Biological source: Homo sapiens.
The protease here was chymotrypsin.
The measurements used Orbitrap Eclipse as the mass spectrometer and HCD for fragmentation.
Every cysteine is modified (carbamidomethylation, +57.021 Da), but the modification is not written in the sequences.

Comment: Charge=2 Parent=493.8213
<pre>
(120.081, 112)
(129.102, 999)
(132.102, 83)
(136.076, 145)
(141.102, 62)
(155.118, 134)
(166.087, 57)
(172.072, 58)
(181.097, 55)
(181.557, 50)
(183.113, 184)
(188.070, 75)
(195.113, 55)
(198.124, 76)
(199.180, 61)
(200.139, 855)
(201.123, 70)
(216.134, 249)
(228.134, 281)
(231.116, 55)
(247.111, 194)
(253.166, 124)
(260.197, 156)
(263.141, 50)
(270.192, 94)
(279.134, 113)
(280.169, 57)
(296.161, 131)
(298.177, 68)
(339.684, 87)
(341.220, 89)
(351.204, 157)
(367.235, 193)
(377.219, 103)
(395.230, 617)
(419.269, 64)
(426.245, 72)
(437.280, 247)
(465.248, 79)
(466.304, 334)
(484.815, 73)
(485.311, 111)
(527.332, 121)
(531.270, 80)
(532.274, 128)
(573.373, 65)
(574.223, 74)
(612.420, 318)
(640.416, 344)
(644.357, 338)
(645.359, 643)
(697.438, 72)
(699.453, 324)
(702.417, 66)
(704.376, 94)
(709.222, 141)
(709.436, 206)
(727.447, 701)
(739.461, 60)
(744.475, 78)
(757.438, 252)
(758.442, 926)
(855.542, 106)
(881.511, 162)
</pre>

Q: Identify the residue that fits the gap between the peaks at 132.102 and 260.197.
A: The interval measures 128.095 and matches lysine (K), residue mass 128.095.

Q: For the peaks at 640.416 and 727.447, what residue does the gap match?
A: A gap of 87.031 fits serine (S), residue mass 87.032.

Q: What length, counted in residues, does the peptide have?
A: 9 amino acid residues.

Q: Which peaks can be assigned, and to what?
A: y1 at 132.10, b2-NH3 at 253.17, y2 at 260.20, b2 at 270.19, b8-H2O²⁺ at 419.27, y8²⁺ at 437.28, precursor-H2O²⁺ at 484.82, precursor-NH3²⁺ at 485.31, b5 at 527.33, a6 at 612.42, b6 at 640.42, a7 at 699.45, b7-H2O at 709.44, b7 at 727.45, b8 at 855.54

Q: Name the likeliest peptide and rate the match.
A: IRLGSLSKL (99%)

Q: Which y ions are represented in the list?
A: y1, y2 and y8.

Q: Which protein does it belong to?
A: FERM, ARHGEF and pleckstrin domain-containing protein 1 (FARP1, Q9Y4F1), residues 761 to 769.

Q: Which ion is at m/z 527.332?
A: mz=527.332; ion=b5; description=the first 5 residues (IRLGS), charge 1+

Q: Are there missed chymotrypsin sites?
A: 2, on the C-terminal side of L3 and L6.